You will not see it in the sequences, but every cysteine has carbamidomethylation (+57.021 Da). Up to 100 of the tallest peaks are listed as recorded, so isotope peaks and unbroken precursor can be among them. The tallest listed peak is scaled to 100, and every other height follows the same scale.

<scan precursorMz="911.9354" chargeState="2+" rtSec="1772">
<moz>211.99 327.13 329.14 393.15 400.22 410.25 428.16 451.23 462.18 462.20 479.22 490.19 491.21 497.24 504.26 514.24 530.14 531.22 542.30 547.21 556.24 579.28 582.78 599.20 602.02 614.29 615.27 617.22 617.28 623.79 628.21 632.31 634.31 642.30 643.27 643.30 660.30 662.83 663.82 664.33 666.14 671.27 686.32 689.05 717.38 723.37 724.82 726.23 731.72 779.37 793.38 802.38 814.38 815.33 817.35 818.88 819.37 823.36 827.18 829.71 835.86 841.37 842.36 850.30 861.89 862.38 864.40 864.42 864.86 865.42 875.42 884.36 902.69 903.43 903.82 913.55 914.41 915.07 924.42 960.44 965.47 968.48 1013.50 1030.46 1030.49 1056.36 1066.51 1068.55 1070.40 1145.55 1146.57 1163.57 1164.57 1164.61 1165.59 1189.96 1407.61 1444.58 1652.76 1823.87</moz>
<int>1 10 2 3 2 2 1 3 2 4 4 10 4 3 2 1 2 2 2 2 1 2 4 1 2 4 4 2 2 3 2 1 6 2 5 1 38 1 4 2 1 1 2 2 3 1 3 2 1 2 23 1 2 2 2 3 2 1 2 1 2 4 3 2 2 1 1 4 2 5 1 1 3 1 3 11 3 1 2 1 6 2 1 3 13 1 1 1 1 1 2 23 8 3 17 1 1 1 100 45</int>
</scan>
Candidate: GLPNDYPTTAPAYSEAR
Confidence: 90%
Modified residues: none
Theoretical neutral mass: 1821.8533 Da
Mass error: +1.6 ppm
Species: Caulobacter vibrioides
Measured neutral mass: 1821.856 Da
Cleavage: one end was not made by the enzyme
Order not shown by the fragments: G1-L2, P3-D5, P11-R17
Identified fragments:
m/z 793.38: y7
m/z 864.42: y8
m/z 965.47: y9
m/z 1066.51: y10
m/z 1163.57: y11
m/z 663.82: y12^2
m/z 1652.76: y15
m/z 497.24: b5
m/z 660.30: b6
m/z 1030.49: b10
m/z 1145.55: y11-18
m/z 479.22: b5-18
m/z 642.30: b6-18
m/z 643.27: b6-17
m/z 841.37: b8-17
m/z 632.31: a6
m/z 903.43: p-17^2
m/z 327.13: int PND
m/z 490.19: int PNDY
m/z 643.30: b6-18 13C
m/z 842.36: b8-17 13C
m/z 865.42: y8 13C
m/z 1164.57: y11 13C

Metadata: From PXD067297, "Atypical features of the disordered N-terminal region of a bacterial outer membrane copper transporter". Sample origin: Caulobacter vibrioides NA1000. Recorded for this sample: strain: NA1000; medium: PYE. The enzyme used for digestion was trypsin. Instrument = timsTOF Pro.